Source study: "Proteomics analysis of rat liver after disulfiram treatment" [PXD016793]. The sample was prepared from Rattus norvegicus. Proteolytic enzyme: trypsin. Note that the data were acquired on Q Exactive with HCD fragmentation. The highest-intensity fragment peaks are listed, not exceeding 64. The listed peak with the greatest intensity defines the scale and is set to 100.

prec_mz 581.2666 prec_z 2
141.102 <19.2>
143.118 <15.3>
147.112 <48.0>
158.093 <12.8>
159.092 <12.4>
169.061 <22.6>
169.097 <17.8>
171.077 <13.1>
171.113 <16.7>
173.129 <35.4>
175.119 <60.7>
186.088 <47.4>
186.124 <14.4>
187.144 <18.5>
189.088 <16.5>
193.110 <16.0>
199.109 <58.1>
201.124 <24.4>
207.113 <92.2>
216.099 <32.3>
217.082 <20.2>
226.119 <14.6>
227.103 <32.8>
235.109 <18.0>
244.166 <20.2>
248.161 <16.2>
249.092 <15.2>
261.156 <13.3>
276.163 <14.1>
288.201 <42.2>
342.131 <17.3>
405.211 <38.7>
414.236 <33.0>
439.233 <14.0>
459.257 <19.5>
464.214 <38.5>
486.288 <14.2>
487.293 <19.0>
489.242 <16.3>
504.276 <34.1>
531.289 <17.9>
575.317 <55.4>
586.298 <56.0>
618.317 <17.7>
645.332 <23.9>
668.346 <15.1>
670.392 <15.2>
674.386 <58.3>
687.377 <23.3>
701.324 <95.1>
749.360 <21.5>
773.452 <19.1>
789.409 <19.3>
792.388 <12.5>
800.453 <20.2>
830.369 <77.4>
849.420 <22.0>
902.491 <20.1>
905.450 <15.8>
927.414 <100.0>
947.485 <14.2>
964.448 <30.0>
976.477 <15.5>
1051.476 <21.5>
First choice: AYPEDFYTR [firm]
Modified residues: none; Chemical formula: C54H72N12O17; Calculated mass: 1160.5138 Da; Explained intensity: 33%; Bonds covered: 7 of 8; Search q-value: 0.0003; Observed mass: 1160.519 Da
Ions assigned:
mz,ion
927.414,y7+
701.324,y5+
207.113,a2+
830.369,y6+
175.119,y1+
586.298,y4+
464.214,y7++
235.109,b2+
342.131,int(PED)
276.163,y2+
439.233,y3+
158.093,y1-NH3+